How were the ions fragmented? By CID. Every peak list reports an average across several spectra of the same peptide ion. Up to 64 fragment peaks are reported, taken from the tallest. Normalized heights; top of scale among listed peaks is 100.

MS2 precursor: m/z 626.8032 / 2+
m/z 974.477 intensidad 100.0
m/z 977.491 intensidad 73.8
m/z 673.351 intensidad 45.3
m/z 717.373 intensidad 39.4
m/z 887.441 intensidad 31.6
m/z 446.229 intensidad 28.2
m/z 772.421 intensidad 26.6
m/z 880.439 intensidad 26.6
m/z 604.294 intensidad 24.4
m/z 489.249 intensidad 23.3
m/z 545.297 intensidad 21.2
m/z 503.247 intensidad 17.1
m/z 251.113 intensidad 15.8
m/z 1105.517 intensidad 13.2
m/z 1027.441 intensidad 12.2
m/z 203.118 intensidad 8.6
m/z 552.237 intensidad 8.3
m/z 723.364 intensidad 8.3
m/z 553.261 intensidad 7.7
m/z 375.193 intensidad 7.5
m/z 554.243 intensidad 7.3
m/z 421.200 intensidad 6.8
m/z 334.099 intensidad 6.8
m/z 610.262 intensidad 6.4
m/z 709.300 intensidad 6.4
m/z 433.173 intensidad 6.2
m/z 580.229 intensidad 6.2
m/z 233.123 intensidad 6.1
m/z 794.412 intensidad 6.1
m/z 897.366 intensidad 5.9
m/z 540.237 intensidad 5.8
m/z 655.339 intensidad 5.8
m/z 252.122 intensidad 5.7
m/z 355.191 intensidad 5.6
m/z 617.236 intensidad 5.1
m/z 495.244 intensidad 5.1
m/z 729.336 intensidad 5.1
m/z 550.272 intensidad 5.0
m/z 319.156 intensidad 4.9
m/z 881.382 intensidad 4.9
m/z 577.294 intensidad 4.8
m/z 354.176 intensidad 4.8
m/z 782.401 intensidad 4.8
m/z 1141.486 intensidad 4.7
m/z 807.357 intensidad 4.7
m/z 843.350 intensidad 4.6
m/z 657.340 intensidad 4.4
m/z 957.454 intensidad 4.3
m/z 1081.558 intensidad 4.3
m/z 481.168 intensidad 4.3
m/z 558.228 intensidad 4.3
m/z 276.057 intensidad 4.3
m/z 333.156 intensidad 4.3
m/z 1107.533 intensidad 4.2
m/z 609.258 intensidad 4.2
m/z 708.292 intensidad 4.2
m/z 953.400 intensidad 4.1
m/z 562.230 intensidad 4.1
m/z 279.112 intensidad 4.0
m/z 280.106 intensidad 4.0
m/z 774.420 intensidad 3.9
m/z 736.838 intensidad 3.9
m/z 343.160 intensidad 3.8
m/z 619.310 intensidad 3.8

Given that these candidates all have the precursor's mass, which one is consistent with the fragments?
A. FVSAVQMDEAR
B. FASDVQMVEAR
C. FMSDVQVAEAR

C, FMSDVQVAEAR.

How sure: very strong, 99%
Ions assigned:
375.193	y3
446.229	y4
545.297	y5
673.351	y6
772.421	y7
887.441	y8
974.477	y9
1105.517	y10
553.261	y10++
279.112	b2
481.168	b4
580.229	b5
708.292	b6
807.357	b7
655.339	y6-H2O
957.454	y9-NH3
562.230	b5-H2O
552.237	a5
334.099	MSD internal
343.160	DVQ internal
433.173	MSDV internal